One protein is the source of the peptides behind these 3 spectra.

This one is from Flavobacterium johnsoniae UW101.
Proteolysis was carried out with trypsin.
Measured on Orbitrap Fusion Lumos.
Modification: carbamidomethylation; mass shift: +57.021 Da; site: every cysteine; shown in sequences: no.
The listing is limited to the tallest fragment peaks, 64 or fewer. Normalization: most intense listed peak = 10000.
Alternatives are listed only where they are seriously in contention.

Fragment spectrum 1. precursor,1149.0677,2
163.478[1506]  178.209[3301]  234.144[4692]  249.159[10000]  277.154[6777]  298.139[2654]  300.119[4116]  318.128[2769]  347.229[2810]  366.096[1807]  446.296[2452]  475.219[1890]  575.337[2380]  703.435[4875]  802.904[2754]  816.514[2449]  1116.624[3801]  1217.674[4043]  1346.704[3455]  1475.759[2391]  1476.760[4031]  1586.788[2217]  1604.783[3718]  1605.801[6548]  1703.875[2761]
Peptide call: YLTDTVEEETANDIKEVLSK
Match probability: 99%
Assigned peaks: a(2)+ = 249.159; b(2)+ = 277.154; y(6)+ = 703.435; y(2)+ = 234.144; TDT-H2O internal = 300.119; y(11)+ = 1217.674; y(13)+ isotope = 1476.760; y(10)+ = 1116.624; y(14)+ = 1604.783; y(12)+ = 1346.704; y(3)+ = 347.229; TDT internal = 318.128; y(15)+ = 1703.875; y(14)++ = 802.904; y(4)+ = 446.296; y(7)+ = 816.514; y(13)+ = 1475.759; y(5)+ = 575.337; y(14)-H2O+ = 1586.788; b(4)-H2O+ = 475.219

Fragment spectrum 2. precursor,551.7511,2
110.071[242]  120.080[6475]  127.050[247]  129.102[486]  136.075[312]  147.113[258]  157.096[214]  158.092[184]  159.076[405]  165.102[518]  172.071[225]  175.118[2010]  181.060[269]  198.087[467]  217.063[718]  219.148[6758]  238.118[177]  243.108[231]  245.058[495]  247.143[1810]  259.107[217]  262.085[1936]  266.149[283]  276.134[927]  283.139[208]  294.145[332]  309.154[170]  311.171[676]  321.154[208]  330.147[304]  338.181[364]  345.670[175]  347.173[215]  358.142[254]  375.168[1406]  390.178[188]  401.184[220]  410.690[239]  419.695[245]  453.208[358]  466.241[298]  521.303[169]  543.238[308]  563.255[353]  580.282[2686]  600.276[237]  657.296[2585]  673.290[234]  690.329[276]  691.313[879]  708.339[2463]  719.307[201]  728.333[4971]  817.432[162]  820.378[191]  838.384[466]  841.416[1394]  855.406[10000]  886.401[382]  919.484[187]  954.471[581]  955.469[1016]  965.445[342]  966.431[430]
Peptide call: M[Oxidation]NIAGFYDR
Match probability: 98%
Assigned peaks: F immonium = 120.080; y(6)+ = 728.333; y(5)+ = 657.296; y(1)+ = 175.118; b(2)+ = 262.085; b(3)+ = 375.168; y(7)+ = 841.416; AGF internal = 276.134; b(3)-CH4SO+ = 311.171; b(2)-NH3+ = 245.058; b(2)-CH4SO+ = 198.087; y(3)+ = 453.208; Y immonium = 136.075; p-NH3++ = 543.238; b(3)-NH3+ = 358.142; y(4)+ = 600.276; a(3)+ = 347.173; y(1)-NH3+ = 158.092
Further peaks fit a co-eluting peptide: FVFQNQYR (2+, m/z 551.28): b(2)+ = 247.143; y(2)+ = 338.181; y(3)+ = 466.241; y(4)+ = 580.282; y(5)+ = 708.339; y(6)+ = 855.406; y(7)+ = 954.471

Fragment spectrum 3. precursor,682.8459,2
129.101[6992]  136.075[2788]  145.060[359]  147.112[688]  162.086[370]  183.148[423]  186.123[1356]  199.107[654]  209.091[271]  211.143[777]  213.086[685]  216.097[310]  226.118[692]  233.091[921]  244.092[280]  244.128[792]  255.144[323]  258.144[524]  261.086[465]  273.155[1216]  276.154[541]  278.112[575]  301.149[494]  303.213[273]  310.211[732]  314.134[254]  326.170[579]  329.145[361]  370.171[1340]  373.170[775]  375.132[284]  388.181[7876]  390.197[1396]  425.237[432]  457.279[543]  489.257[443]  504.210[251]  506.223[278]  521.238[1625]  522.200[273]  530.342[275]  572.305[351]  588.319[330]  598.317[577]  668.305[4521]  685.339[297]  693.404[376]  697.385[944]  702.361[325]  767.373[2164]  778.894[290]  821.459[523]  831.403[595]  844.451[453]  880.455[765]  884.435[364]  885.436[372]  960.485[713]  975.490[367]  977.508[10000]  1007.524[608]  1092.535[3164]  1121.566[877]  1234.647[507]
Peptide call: SGKDPLVFMNEK
Match probability: 99%
Assigned peaks: y(8)+ = 977.508; b(4)+ = 388.181; y(1)-H2O+ = 129.101; y(5)+ = 668.305; y(9)+ = 1092.535; y(6)+ = 767.373; y(4)+ = 521.238; y(3)+ = 390.197; GK internal = 186.123; b(4)-H2O+ = 370.171; b(3)+ = 273.155; b(7)+ = 697.385; KD internal = 244.128; PL internal = 211.143; y(3)-NH3+ = 373.170; y(7)+ = 880.455; PLV internal = 310.211; y(8)-NH3+ = 960.485; y(1)+ = 147.112; DP internal = 213.086; DPL internal = 326.170; b(6)+ = 598.317; PLVF internal = 457.279; y(2)+ = 276.154; y(2)-H2O+ = 258.144; GKD internal = 301.149; b(8)+ = 844.451; y(8)++ = 489.257; DPLV internal = 425.237; PL-CO internal = 183.148; b(9)+ = 975.490; b(2)+ = 145.060; PLVFM internal = 588.319; PLVFMN internal = 702.361; b(3)-H2O+ = 255.144; NE-CO internal = 216.097; MNE internal = 375.132; NE internal = 244.092; FMNE internal = 522.200; y(4)-NH3+ = 504.210
Further peaks fit a co-eluting peptide: YNPDTGYLNGEQYNIRK (3+, m/z 682.33): b(2)+ = 278.112; y(2)+ = 303.213; y(4)+ = 530.342; y(5)+ = 693.404; y(6)+ = 821.459; y(8)+ = 1007.524; y(9)+ = 1121.566; y(10)+ = 1234.647

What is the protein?
Uncharacterized protein (Fjoh_1486, A5FJV6).

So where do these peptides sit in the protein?
MNIAGFYDR (181-189), SGKDPLVFMNEK (200-211), YLTDTVEEETANDIKEVLSK (729-748).

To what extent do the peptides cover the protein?
Together they cover 41 out of 754 residues (5%).